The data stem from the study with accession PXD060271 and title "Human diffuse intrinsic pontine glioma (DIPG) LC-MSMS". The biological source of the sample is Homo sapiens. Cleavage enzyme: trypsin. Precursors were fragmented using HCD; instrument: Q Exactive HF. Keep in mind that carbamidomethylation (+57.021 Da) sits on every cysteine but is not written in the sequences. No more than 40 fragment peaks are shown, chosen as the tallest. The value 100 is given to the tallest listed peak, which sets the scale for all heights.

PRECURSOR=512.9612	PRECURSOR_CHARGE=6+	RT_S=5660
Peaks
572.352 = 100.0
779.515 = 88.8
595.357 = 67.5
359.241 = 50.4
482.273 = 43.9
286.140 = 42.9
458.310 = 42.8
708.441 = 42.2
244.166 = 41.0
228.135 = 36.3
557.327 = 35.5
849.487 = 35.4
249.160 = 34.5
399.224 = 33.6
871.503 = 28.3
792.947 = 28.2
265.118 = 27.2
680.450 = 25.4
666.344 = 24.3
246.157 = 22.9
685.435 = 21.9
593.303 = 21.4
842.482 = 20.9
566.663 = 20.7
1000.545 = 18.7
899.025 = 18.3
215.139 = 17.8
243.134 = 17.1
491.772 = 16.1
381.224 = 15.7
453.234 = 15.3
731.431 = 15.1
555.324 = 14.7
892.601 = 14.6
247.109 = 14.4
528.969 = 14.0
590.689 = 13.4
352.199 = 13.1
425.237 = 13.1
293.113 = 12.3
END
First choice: VQIHDTRPVKPELALVYIEYLLTHPK (99%)
Mods: none
Formula: C144H230N36O38
Share of listed intensity explained: 48%
Backbone bonds with an ion: 13 of 25
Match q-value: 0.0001
Source protein: Condensin-2 complex subunit G2 (NCAPG2, Q86XI2)
Residues: 747-772
Organism: Homo sapiens
Neutral mass: 3071.724 Da
Order not fixed by the main ion series: V1-Q2, I3-D5, T6-A14, P25-K26
Assignments:
m/z 244.17: y2
m/z 381.22: y3
m/z 482.27: y4
m/z 595.36: y5
m/z 708.44: y6
m/z 871.50: y7
m/z 1000.55: y8
m/z 557.33: y9^2+
m/z 228.14: b2
m/z 593.30: b5
m/z 792.95: b14^2+
m/z 528.97: b14^3+
m/z 849.49: b15^2+
m/z 566.66: b15^3+
m/z 899.03: b16^2+
m/z 491.77: y8-H2O^2+
m/z 215.14: LT internal
m/z 243.13: EL internal
m/z 265.12: EY-CO internal
m/z 293.11: EY internal
m/z 352.20: LTH internal